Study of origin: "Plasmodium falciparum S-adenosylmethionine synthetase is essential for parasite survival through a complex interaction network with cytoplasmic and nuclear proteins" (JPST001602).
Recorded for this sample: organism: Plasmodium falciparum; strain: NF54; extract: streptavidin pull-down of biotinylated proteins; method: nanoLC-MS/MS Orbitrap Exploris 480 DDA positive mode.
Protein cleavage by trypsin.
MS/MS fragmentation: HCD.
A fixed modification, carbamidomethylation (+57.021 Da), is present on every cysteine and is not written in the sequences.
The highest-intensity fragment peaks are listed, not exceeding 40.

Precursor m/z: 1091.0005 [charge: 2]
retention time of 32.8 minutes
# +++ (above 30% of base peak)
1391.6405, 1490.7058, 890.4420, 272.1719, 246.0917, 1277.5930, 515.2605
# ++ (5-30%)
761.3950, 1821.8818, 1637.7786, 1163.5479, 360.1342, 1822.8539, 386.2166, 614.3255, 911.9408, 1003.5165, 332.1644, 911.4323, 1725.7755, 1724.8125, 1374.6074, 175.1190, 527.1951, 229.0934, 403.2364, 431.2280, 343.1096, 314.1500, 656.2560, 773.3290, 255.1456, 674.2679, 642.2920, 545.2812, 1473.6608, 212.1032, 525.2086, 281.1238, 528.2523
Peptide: MNNPSFVNNCIEFVENPR
Reliability: 99%
Modifications: only the fixed ones
Calculated monoisotopic mass: 2179.9779 Da
Error: +3.9 ppm
Matched intensity: 86%
Bond coverage: 16 of 17
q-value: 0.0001
Fragment matches: 175.1190 -> y1+ | 212.1032 -> int NP | 229.0934 -> int NN | 246.0917 -> b2+ | 255.1456 -> y2-NH3+ | 272.1719 -> y2+ | 343.1096 -> b3-NH3+ | 360.1342 -> b3+ | 386.2166 -> y3+ | 431.2280 -> int PSFV | 515.2605 -> y4+ | 527.1951 -> b5-NH3+ | 614.3255 -> y5+ | 674.2679 -> b6-NH3+ | 761.3950 -> y6+ | 773.3290 -> b7-NH3+ | 890.4420 -> y7+ | 911.4323 -> y15++ | 911.9408 -> y15++ isotope | 1003.5165 -> y8+ | 1163.5479 -> y9+ | 1277.5930 -> y10+ | 1374.6074 -> y11-NH3+ | 1391.6405 -> y11+ | 1473.6608 -> y12-NH3+ | 1490.7058 -> y12+ | 1637.7786 -> y13+ | 1724.8125 -> y14+ | 1821.8818 -> y15+